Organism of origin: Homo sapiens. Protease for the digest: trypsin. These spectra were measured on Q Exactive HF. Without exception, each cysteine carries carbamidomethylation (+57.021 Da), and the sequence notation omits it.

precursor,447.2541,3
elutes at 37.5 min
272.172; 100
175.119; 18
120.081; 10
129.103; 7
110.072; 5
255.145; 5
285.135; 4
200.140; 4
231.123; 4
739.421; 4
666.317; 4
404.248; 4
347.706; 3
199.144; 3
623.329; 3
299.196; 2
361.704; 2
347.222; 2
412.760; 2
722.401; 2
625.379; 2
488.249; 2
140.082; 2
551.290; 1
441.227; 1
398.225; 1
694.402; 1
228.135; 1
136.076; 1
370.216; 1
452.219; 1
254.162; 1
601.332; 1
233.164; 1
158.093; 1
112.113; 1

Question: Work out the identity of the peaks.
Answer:
  175.119 y1
  272.172 y2
  488.249 y4
  601.332 y5
  625.379 b5
  739.421 b6
  370.216 b6^2+
  158.093 y1-NH3
  254.162 y2-H2O
  255.145 y2-NH3
  347.222 b3-H2O
  722.401 b6-NH3
  361.704 b6-NH3^2+
  200.140 internal LN-CO
  228.135 internal LN
  285.135 internal HF
  110.072 Imm-H
  120.081 Imm-F

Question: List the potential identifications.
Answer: VKHFLNITDPR
Est. probability: 99%
Alternative assignments: none in contention

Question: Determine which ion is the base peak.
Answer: It is y2 at m/z 272.172: the last 2 residues (PR), charge 1+.